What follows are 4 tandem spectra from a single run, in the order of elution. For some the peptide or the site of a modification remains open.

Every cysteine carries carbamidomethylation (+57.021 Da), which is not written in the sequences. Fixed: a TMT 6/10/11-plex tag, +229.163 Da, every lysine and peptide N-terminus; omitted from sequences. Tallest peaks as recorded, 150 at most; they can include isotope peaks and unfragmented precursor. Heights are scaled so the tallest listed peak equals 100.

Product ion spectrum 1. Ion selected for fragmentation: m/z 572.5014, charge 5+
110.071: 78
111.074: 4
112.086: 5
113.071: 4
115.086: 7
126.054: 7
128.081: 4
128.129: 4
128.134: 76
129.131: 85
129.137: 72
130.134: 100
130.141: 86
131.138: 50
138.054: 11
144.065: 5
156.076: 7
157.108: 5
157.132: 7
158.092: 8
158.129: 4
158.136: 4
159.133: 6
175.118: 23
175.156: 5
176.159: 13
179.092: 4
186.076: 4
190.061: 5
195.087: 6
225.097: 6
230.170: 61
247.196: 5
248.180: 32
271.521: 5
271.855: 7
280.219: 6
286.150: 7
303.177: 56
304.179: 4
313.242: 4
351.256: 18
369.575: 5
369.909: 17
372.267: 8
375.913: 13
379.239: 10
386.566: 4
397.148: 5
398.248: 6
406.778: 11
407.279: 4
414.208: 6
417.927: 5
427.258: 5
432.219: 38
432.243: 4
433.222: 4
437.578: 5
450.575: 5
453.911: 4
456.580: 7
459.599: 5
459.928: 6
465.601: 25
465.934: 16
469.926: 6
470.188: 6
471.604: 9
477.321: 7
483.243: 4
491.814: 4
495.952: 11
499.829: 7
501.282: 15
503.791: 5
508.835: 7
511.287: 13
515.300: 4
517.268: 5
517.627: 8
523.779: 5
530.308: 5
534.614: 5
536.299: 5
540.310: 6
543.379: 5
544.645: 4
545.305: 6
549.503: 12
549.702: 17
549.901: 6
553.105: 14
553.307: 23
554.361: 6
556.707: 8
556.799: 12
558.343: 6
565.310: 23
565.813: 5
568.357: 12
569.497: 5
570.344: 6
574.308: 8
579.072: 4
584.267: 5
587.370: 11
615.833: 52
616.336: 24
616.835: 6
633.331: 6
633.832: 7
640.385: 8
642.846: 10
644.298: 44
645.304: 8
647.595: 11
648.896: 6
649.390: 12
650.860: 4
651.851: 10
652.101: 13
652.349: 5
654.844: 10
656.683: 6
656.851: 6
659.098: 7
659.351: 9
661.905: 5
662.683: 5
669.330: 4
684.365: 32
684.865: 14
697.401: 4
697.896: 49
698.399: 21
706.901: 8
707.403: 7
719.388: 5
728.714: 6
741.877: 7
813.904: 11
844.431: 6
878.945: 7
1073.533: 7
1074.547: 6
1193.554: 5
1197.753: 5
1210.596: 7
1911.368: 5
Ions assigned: 175.118 = y1 +R | 303.177 = y2 +Q | 432.219 = y3 +E | 644.298 = y5 +PD | 501.282 = y6^2 +K | 565.310 = y7^2 +Q | 615.833 = y8^2 +T | 684.365 = y9^2 +H | 456.580 = y9^3 | 372.267 = b2^2 +KR | 157.108 = y1-H2O | 158.092 = y1-NH3 | 286.150 = y2-NH3 | 414.208 = y3-H2O | 556.799 = y7-NH3^2 | 406.778 = b3-H3PO4^2 | 499.829 = b5-H3PO4^2 | 568.357 = b6-H3PO4^2 | 640.385 = b8-H3PO4^2 | 697.401 = b9-H3PO4^2 | 470.188 = PDEQ internal | 570.344 = KPD internal | 587.370 = TQK internal | 698.399 = QKPD internal | 110.071 = imm H | 112.086 = imm R-NH3 | 230.170 = intact tag | 128.129 = reporter ion | 128.134 = reporter ion | 129.131 = reporter ion | 129.137 = reporter ion | 130.134 = reporter ion | 130.141 = reporter ion | 131.138 = reporter ion | 111.074 = imm H+i | 304.179 = y2+i | 407.279 = b3-H3PO4^2+i | 433.222 = y3+i | 565.813 = y7^2+i | 616.336 = y8^2+i | 616.835 = y8^2+2i | 645.304 = y5+i | 684.865 = y9^2+i
Plausible peptides:
1. KRS[Phospho]VSHGSNHTQKPDEQR (medium, 80%)
2. KRSVS[Phospho]HGSNHTQKPDEQR (very low, 10%)

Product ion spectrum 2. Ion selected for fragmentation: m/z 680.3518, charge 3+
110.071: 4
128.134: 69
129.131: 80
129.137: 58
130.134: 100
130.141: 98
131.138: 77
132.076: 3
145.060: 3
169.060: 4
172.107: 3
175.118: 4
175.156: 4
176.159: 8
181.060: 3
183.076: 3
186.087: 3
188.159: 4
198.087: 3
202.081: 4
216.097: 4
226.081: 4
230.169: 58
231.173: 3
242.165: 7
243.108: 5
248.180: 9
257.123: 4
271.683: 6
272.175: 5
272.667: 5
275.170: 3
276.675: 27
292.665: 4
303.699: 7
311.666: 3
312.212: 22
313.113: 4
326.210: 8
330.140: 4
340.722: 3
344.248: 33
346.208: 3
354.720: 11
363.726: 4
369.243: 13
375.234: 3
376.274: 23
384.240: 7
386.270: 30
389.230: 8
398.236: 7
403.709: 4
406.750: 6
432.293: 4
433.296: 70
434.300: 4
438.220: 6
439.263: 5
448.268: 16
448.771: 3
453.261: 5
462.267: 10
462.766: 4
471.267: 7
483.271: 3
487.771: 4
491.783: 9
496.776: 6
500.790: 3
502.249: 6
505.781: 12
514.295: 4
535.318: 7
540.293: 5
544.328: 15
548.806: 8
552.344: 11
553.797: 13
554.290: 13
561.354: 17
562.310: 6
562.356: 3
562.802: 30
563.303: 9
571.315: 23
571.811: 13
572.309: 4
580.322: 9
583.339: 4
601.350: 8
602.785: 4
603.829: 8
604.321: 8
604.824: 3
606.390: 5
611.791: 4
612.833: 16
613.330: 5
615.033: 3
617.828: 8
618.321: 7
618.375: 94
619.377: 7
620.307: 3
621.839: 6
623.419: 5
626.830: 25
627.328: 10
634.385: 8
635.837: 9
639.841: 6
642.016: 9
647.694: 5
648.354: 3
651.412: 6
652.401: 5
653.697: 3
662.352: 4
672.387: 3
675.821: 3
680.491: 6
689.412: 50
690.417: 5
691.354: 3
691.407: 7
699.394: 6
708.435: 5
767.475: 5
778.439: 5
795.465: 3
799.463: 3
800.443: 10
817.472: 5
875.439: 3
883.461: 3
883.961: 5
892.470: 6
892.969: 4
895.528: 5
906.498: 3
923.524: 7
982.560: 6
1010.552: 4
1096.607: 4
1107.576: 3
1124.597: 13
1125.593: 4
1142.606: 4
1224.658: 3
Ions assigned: 376.274 = y1 +K | 433.296 = y2 +G | 561.354 = y3 +Q | 618.375 = y4 +G | 689.412 = y5 +A | 817.472 = y6 +Q | 386.270 = b1 +R | 242.165 = b2^2 +P | 403.709 = b5^2 +S[Phospho]VG | 611.791 = b9^2 | 675.821 = b10^2 +Q | 544.328 = y3-NH3 | 272.667 = y3-NH3^2 | 601.350 = y4-NH3 | 672.387 = y5-NH3 | 800.443 = y6-NH3 | 552.344 = b3-H3PO4 | 276.675 = b3-H3PO4^2 | 651.412 = b4-H3PO4 | 326.210 = b4-H3PO4^2 | 708.435 = b5-H3PO4 | 354.720 = b5-H3PO4^2 | 795.465 = b6-H3PO4 | 875.439 = b6-H2O | 398.236 = b6-H3PO4^2 | 438.220 = b6-H2O^2 | 923.524 = b7-H3PO4 | 462.267 = b7-H3PO4^2 | 502.249 = b7-H2O^2 | 1010.552 = b8-H3PO4 | 505.781 = b8-H3PO4^2 | 1124.597 = b9-H3PO4 | 562.802 = b9-H3PO4^2 | 602.785 = b9-H2O^2 | 626.830 = b10-H3PO4^2 | 662.352 = b11-H3PO4^2 | 647.694 = precursor-H3PO4^3 | 145.060 = GS internal | 186.087 = GQ internal | 198.087 = SQ-H2O internal | 202.081 = SN internal | 216.097 = SQ internal | 243.108 = NQ internal | 257.123 = QAG internal | 330.140 = QSN internal | 230.169 = intact tag | 128.134 = reporter ion | 129.131 = reporter ion | 129.137 = reporter ion | 130.134 = reporter ion | 130.141 = reporter ion | 131.138 = reporter ion | 231.173 = intact tag+i | 434.300 = y2+i | 462.766 = b7-H3PO4^2+i | 562.356 = y3+i | 563.303 = b9-H3PO4^2+i | 619.377 = y4+i | 627.328 = b10-H3PO4^2+i | 690.417 = y5+i | 1125.593 = b9-H3PO4+i
Plausible peptides:
1. RPS[Phospho]VGSQSNQAGQGK (high, 99%)
Precursor mass error: -1.3 ppm
Matched intensity: 68%
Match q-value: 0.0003

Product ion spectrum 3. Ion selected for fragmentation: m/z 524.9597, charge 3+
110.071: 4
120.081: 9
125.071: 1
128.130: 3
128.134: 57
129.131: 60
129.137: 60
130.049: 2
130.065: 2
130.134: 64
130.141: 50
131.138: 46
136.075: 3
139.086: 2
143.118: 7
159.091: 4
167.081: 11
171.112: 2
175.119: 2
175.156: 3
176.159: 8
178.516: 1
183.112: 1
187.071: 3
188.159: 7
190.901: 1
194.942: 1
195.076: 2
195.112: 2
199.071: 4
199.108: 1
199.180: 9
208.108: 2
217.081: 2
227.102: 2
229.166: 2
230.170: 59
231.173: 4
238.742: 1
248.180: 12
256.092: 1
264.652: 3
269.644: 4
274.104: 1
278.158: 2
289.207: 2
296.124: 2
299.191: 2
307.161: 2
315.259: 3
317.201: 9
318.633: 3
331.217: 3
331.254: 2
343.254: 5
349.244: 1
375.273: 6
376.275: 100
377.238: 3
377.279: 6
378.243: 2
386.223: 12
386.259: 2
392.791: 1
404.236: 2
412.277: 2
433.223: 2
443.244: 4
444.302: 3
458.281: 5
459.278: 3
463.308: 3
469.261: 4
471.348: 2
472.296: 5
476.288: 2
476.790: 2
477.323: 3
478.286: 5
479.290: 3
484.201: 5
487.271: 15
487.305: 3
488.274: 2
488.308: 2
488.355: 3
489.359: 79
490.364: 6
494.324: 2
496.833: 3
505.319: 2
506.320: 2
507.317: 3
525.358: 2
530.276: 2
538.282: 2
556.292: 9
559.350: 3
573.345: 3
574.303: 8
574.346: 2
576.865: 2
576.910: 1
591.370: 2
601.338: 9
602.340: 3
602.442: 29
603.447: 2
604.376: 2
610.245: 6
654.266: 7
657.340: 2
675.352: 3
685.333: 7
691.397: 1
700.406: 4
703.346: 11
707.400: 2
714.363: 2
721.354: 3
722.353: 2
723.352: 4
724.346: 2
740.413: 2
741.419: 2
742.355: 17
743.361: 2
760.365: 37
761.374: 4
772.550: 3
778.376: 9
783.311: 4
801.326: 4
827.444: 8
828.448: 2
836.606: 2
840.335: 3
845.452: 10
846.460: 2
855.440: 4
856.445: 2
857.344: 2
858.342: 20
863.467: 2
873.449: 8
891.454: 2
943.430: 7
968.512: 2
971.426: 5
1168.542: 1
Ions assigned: 376.275 = y1 +K | 489.359 = y2 +L | 602.442 = y3 +L | 772.550 = y5 +GL | 317.201 = b1 +S | 484.201 = b2 +S[Phospho] | 801.326 = b5 +TSE | 858.342 = b6 +G | 971.426 = b7 +L | 471.348 = y2-H2O | 386.223 = b2-H3PO4 | 487.271 = b3-H3PO4 | 574.303 = b4-H3PO4 | 654.266 = b4-H2O | 703.346 = b5-H3PO4 | 783.311 = b5-H2O | 760.365 = b6-H3PO4 | 840.335 = b6-H2O | 873.449 = b7-H3PO4 | 289.207 = a1 | 943.430 = a7 | 143.118 = GL-CO internal | 171.112 = GL internal | 187.071 = EG internal | 199.071 = SE-H2O internal | 217.081 = SE internal | 256.092 = SEG-H2O internal | 274.104 = SEG internal | 230.170 = intact tag | 128.130 = reporter ion | 128.134 = reporter ion | 129.131 = reporter ion | 129.137 = reporter ion | 130.134 = reporter ion | 130.141 = reporter ion | 131.138 = reporter ion | 231.173 = intact tag+i | 377.279 = y1+i | 488.274 = b3-H3PO4+i | 490.364 = y2+i | 603.447 = y3+i | 761.374 = b6-H3PO4+i
Plausible peptides:
1. SS[Phospho]TSEGLLLK (fairly high, 95%)
Precursor mass error: -0.3 ppm
Matched intensity: 69%
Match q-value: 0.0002

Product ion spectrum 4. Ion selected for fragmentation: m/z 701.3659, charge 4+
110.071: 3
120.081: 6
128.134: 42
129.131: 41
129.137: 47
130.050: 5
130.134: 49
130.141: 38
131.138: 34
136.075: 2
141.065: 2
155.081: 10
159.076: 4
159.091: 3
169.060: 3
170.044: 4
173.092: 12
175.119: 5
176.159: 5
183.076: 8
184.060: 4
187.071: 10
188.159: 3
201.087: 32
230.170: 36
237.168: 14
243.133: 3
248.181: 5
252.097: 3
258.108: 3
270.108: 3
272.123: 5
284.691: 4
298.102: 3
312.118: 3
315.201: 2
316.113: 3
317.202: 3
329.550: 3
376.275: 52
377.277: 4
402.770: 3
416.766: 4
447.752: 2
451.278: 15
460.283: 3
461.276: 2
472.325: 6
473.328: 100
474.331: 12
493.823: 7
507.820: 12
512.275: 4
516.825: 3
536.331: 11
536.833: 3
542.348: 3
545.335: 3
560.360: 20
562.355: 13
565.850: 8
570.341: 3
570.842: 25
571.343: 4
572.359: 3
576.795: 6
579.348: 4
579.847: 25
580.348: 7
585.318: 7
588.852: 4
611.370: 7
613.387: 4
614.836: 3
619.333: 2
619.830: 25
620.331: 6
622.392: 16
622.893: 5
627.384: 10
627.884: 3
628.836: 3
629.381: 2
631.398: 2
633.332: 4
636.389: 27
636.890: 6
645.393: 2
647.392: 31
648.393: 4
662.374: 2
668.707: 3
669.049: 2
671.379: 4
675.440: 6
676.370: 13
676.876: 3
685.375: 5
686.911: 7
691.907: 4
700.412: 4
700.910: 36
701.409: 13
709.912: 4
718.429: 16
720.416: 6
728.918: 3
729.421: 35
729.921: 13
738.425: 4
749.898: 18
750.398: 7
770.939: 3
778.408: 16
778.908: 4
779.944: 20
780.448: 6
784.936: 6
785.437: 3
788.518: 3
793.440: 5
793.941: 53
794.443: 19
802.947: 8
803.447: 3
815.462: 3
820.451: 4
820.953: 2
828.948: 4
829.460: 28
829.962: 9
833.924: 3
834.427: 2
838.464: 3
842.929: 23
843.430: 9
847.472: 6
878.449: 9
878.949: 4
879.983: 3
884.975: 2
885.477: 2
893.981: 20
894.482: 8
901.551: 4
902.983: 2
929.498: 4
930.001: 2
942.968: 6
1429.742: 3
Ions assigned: 376.275 = y1 +K | 473.328 = y2 +P | 237.168 = y2^2 | 560.360 = y3 +S | 647.392 = y4 +S | 718.429 = y5 +A | 847.472 = y6 +E | 317.202 = b1 +S | 416.766 = b4^2 +SKA | 585.318 = b7^2 +S[Phospho]LG | 628.836 = b8^2 +S | 685.375 = b9^2 +L | 749.898 = b10^2 +E | 778.408 = b11^2 +G | 842.929 = b12^2 +E | 878.449 = b13^2 +A | 942.968 = b14^2 +E | 542.348 = y3-H2O | 629.381 = y4-H2O | 829.460 = y6-H2O | 901.551 = b5-H3PO4 | 451.278 = b5-H3PO4^2 | 507.820 = b6-H3PO4^2 | 536.331 = b7-H3PO4^2 | 579.847 = b8-H3PO4^2 | 619.830 = b8-H2O^2 | 636.389 = b9-H3PO4^2 | 676.370 = b9-H2O^2 | 729.421 = b11-H3PO4^2 | 793.941 = b12-H3PO4^2 | 833.924 = b12-H2O^2 | 893.981 = b14-H3PO4^2 | 929.498 = b15-H3PO4^2 | 141.065 = AS-H2O internal | 159.076 = AS internal | 169.060 = EG-H2O internal | 173.092 = EA-CO internal | 183.076 = EA-H2O internal | 187.071 = EG internal | 201.087 = EA internal | 243.133 = LE internal | 258.108 = GEA internal | 272.123 = AEA internal | 298.102 = EGE-H2O internal | 316.113 = EGE internal | 230.170 = intact tag | 128.134 = reporter ion | 129.131 = reporter ion | 129.137 = reporter ion | 130.134 = reporter ion | 130.141 = reporter ion | 131.138 = reporter ion | 377.277 = y1+i | 474.331 = y2+i | 536.833 = b7-H3PO4^2+i | 580.348 = b8-H3PO4^2+i | 620.331 = b8-H2O^2+i | 636.890 = b9-H3PO4^2+i | 648.393 = y4+i | 676.876 = b9-H2O^2+i | 729.921 = b11-H3PO4^2+i | 750.398 = b10^2+i | 778.908 = b11^2+i | 794.443 = b12-H3PO4^2+i | 834.427 = b12-H2O^2+i | 843.430 = b12^2+i | 878.949 = b13^2+i | 894.482 = b14-H3PO4^2+i | 930.001 = b15-H3PO4^2+i
Plausible peptides:
1. SSKAS[Phospho]LGSLEGEAEAEASSPK (fairly high, 85%)
2. SS[Phospho]KASLGSLEGEAEAEASSPK (very low, 10%)
Precursor mass error: +1.4 ppm
Matched intensity: 72%

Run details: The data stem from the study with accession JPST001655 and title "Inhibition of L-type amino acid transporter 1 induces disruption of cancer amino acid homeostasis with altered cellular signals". The sample originates from Homo sapiens. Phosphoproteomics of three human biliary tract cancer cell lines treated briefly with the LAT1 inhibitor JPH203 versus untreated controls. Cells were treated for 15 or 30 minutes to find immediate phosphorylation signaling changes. Recorded for this sample: material: biliary tract cancer cells; strain: KKU-213; time: 30 min; extract: Fe(III)-IMAC phosphopeptide enrichment. The peptides come from proteins digested with trypsin. Spectrometer: Q Exactive.